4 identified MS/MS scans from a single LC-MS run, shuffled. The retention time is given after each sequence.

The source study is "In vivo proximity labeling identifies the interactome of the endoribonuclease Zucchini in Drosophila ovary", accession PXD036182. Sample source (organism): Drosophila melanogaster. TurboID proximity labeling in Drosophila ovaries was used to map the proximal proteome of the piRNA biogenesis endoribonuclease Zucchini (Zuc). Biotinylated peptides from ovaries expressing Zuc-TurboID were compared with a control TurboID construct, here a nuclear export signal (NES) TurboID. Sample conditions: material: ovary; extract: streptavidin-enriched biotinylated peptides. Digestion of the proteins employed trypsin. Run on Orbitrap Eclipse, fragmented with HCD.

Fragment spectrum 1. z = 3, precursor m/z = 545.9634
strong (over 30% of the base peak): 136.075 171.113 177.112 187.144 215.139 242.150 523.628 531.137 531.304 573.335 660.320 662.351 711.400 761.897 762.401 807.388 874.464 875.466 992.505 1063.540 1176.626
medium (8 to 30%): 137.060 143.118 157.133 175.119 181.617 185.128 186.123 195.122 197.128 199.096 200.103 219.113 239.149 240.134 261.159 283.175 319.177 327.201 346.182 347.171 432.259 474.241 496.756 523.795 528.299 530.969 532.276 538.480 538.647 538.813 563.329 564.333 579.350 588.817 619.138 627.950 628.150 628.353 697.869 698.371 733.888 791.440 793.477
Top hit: IGAAFLAK(cam)FWQGNR
Assignment confidence: highly likely, 90%
Competing matches: none
Peak annotations:
mz,ion
807.388,y6
1063.540,y8
171.113,b2
992.505,y7
660.320,y5
762.401,y13 2+ isotope
573.335,b6
761.897,y13 2+
1176.626,y9
662.351,y10 2+
242.150,b3
175.119,y1
532.276,y8 2+
200.103,int GAA
588.817,y9 2+
346.182,y3
474.241,y4
143.118,a2
347.171,int GAAF
496.756,y7 2+
697.869,y11 2+
tR = 52.9 min

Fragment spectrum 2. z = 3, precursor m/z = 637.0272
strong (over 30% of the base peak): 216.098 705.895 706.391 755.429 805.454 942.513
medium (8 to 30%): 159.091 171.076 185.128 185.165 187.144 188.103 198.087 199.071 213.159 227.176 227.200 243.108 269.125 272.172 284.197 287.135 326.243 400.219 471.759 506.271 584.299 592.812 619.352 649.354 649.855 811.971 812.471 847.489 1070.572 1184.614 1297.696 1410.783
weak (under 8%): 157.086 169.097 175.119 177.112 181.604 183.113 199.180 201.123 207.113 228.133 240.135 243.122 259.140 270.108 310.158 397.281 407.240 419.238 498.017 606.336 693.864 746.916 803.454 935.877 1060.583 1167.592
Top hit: NTALVLLNQHVSLSFPR
Assignment confidence: almost certain, 99%
Competing matches: none
Peak annotations:
mz,ion
706.391,y6
216.098,b2
705.895,y12 2+
942.513,y8
755.429,y13 2+
805.454,y7
649.855,y11 2+ isotope
1184.614,y10
287.135,b3
649.354,y11 2+
188.103,a2
812.471,y14 2+ isotope
847.489,y15 2+
1070.572,y9
592.812,y10 2+
213.159,int LV
1297.696,y11
811.971,y14 2+
269.125,b3-H2O
185.128,int AL
185.165,int LV-CO
1410.783,y12
198.087,b2-H2O
284.197,int ALV
506.271,y4
400.219,b4
243.108,int NQ
199.071,b2-NH3
471.759,y8 2+
326.243,int LVL
584.299,y10-NH3 2+
272.172,y2
227.176,int LL
619.352,y5
1167.592,y10-NH3
175.119,y1
228.133,int LN
397.281,int ALVL
199.180,int LL-CO
419.238,y3
803.454,y14-NH3 2+
746.916,y13-NH3 2+
201.123,int SL
259.140,a3
270.108,b3-NH3
183.113,int SL-H2O
tR = 54.3 min

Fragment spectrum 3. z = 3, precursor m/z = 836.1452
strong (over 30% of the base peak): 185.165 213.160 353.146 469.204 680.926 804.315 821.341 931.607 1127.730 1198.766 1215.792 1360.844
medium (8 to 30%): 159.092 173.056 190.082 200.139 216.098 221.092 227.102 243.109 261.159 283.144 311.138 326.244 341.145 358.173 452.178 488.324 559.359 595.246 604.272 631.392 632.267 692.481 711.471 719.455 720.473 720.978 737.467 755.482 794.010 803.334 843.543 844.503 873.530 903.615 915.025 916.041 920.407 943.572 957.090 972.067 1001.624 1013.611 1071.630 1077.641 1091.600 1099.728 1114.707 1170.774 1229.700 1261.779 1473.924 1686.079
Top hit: VILPIRPAAPVAKLFVPENQYGN
Assignment confidence: almost certain, 99%
Competing matches: none
Peak annotations:
mz,ion
821.341,y7
213.160,b2
931.607,b9
185.165,a2
1198.766,b12
469.204,int PENQ
1127.730,b11
353.146,y3
804.315,y7-NH3
632.267,int PENQY
173.056,y2-NH3
711.471,b14-H2O 2+
341.145,int PEN
190.082,y2
843.543,b16 2+
326.244,b3
794.010,b15 2+
488.324,int KLFV
720.978,b14 2+ isotope
243.109,int NQ
720.473,b14 2+
1077.641,b20 2+
692.481,b6
920.407,y8
227.102,int PE
1686.079,b16
1013.611,b19 2+
221.092,int YG
1170.774,a12
261.159,int LF
903.615,a9
803.334,y7-H2O
200.139,int AK
595.246,y5
1099.728,a11
tR = 58.5 min

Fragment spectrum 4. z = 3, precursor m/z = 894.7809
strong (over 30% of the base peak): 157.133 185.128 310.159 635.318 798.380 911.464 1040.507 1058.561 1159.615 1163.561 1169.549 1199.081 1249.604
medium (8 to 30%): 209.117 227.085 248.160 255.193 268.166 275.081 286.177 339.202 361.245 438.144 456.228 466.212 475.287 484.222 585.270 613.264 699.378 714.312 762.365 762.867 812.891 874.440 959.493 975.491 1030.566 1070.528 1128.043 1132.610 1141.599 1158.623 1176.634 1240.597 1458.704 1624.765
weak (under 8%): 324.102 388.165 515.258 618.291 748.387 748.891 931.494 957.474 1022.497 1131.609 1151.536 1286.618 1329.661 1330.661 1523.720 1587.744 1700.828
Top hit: AITAADRPYVTK(bio)EELYC(cam)NLTK
Assignment confidence: highly likely, 90%
Competing matches: none
Peak annotations:
mz,ion
1249.604,y19 2+
157.133,a2
798.380,y6
1058.561,b10
1169.549,y9
1040.507,y8
911.464,y7
635.318,y5
1159.615,b11
185.128,b2
1199.081,y18 2+
1163.561,y17 2+
1030.566,a10
248.160,y2
1141.599,b11-H2O
959.493,b9
699.378,b7
268.166,b3-H2O
1128.043,y16 2+
475.287,y4
286.177,b3
585.270,int TK(bio)E
339.202,b4-H2O
456.228,int TK(bio)
1070.528,y15 2+
361.245,y3
1240.597,y19-H2O 2+
1624.765,y11
762.867,y10 2+ isotope
714.312,int TK(bio)EE
812.891,y11 2+
466.212,int K(bio)E-H2O
762.365,y10 2+
484.222,int K(bio)E
275.081,int C(cam)N
1132.610,a11 isotope
613.264,int K(bio)EE
438.144,int YC(cam)N
1523.720,y10
1022.497,y8-H2O
1151.536,y9-H2O
324.102,int YC(cam)
1131.609,a11
931.494,a9
748.891,b12-H2O 2+ isotope
618.291,y5-NH3
748.387,b12-H2O 2+
388.165,int C(cam)NL
tR = 47.8 min